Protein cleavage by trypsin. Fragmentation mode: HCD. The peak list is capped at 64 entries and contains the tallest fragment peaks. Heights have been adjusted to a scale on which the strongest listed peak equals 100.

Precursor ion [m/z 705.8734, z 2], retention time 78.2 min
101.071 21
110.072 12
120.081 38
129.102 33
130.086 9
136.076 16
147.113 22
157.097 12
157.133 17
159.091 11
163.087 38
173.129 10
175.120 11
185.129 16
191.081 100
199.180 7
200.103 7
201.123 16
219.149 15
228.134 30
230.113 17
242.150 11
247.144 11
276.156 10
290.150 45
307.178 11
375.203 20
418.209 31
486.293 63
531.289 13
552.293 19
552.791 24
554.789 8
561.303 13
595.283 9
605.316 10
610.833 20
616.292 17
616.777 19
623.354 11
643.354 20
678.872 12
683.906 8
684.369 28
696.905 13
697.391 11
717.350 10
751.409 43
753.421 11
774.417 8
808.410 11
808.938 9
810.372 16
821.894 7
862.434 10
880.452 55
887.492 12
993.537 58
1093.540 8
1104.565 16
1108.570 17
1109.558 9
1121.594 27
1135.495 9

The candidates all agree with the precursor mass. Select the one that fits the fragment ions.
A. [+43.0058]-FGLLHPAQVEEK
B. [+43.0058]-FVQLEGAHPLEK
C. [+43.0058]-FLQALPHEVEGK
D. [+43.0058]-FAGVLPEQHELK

Answer: B, [+43.0058]-FVQLEGAHPLEK. Number of matched b and y ions: 4 for A, 15 for B, 3 for C and 7 for D.

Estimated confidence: near certain, 99%
Peak identities: y1 +K (147.113); y2 +E (276.156); y4 +PL (486.293); y5 +H (623.354); y7 +GA (751.409); y8 +E (880.452); y9 +L (993.537); y10 +Q (1121.594); y10++ (561.303); y11++ +V (610.833); b1 +[+43.0058]-F (191.081); b2 +V (290.150); b3 +Q (418.209); b4 +L (531.289); b6 +EG (717.350); y1-H2O (129.102); y1-NH3 (130.086); y8-H2O (862.434); y10-NH3 (1104.565); y10-H2O++ (552.293); y10-NH3++ (552.791); a1 (163.087); internal-VQ (228.134); internal-QL (242.150); immonium Q (101.071); immonium H (110.072); immonium F (120.081)